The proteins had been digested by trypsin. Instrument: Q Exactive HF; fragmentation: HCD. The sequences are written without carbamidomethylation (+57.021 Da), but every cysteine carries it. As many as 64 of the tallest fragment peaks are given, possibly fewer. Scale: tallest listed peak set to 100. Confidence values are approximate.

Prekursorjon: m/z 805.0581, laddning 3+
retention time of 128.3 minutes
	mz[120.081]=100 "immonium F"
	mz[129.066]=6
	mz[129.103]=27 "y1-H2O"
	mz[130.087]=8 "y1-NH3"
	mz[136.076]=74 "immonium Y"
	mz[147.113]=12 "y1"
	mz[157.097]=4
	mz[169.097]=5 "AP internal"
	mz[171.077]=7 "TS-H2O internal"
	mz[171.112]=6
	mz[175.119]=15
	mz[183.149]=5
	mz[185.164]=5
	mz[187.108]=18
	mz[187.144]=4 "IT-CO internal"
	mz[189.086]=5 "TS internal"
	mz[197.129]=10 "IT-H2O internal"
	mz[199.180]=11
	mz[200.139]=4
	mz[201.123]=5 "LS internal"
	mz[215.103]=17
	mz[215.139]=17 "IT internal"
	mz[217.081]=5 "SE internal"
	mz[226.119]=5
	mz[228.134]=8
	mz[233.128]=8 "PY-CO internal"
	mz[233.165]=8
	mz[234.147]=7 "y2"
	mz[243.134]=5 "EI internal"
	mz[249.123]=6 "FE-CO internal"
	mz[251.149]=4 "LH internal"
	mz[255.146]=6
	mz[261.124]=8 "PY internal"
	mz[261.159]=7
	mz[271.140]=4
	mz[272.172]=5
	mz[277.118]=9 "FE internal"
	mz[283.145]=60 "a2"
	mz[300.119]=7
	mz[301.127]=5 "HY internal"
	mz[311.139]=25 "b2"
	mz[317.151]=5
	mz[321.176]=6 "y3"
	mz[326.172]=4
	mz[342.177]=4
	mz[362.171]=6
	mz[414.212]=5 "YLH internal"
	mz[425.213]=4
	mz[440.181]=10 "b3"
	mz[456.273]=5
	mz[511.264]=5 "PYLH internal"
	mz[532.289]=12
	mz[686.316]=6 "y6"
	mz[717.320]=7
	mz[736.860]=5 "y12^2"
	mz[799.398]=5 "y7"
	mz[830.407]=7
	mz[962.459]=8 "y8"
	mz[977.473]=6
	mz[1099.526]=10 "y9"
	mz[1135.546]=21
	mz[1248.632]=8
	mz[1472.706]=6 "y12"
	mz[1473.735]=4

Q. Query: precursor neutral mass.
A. 2412.152 Da. Working: subtract the proton mass 1.00728 from the m/z, then multiply by 3.

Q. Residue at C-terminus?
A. Lysine (K).

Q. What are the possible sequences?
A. YFEITSEAPYLHYLSMFSSK
Estimated probability: 0.99
Probably co-isolated: DVFLGTFLYEYSR (2+), giving y1 175.119, b2 215.103, b3 362.171, y3 425.213, y5 717.320, y6 830.407, y7 977.473, y9 1135.546, y10 1248.632